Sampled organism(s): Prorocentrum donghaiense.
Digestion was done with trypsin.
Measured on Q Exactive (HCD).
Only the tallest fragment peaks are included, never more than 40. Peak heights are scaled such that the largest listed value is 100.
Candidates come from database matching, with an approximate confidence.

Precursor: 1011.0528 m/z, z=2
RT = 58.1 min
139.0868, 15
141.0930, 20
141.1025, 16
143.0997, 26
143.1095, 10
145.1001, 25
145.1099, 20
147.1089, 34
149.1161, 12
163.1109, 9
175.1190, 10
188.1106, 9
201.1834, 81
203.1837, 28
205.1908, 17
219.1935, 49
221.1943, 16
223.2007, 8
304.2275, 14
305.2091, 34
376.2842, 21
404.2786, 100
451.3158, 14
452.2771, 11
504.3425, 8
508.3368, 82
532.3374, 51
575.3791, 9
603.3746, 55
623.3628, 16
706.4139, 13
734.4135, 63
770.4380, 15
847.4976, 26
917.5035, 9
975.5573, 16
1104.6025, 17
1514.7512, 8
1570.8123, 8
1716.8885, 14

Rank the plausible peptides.
- (itraq8)-VQAMIQEFFN(deam)GK(itraq8) (prob. 99%)

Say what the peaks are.
404.28 = b(1) | 508.34 = y(2) | 734.41 = b(4) | 603.37 = b(3) | 532.34 = b(2) | 305.21 = cleaved tag | 847.50 = b(5) | 376.28 = a(1) | 1104.60 = b(7) | 623.36 = y(3) | 975.56 = b(6) | 770.44 = y(4) | 451.32 = y(1) | 575.38 = a(3) | 917.50 = y(5) | 504.34 = a(2)